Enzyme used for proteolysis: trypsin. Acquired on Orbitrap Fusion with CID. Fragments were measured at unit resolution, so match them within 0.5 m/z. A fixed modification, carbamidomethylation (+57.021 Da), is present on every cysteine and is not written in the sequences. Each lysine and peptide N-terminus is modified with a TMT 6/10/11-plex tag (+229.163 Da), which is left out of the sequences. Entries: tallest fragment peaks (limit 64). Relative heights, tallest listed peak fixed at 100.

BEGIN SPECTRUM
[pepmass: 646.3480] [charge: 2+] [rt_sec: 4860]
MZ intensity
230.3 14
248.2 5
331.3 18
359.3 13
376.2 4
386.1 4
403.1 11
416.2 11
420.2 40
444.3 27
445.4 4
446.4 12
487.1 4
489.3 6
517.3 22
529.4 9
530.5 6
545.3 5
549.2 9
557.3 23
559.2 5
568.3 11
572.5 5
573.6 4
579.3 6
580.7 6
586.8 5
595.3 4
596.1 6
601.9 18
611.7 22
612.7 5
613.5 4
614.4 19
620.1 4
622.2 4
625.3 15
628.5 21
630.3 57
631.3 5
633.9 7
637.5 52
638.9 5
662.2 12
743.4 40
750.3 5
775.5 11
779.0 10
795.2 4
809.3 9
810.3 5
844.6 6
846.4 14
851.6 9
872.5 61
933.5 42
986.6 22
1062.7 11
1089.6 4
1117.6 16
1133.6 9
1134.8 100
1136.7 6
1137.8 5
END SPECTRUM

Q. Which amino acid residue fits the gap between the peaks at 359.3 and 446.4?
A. The residue matching the gap of 87.1 is serine (S), residue mass 87.0.

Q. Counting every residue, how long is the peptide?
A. The peptide is 9 residues long.

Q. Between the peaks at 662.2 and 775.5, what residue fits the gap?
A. Gap: 113.3 | Match: leucine or isoleucine (L/I) | Residue mass: 113.1

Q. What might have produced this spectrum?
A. ESAILENMR
Confidence: 0.99
Next best: none

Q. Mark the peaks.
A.
m/z 420.2: y3+
m/z 549.2: y4+
m/z 662.2: y5+
m/z 775.5: y6+
m/z 846.4: y7+
m/z 933.5: y8+
m/z 359.3: b1+
m/z 446.4: b2+
m/z 517.3: b3+
m/z 630.3: b4+
m/z 743.4: b5+
m/z 872.5: b6+
m/z 986.6: b7+
m/z 1117.6: b8+
m/z 403.1: y3-NH3+
m/z 331.3: a1+
m/z 489.3: a3+
m/z 844.6: a6+
m/z 1089.6: a8+
m/z 637.5: prec-H2O++
m/z 631.3: b4+ isotope

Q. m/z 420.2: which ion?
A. m/z: 420.2 | Ion: y3+ | Description: the last 3 residues (NMR), charge 1+

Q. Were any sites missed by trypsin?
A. No missed cleavages.

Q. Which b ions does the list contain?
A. b1, b2, b3, b4, b5, b6, b7 and b8.

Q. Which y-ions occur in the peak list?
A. y3, y4, y5, y6, y7 and y8.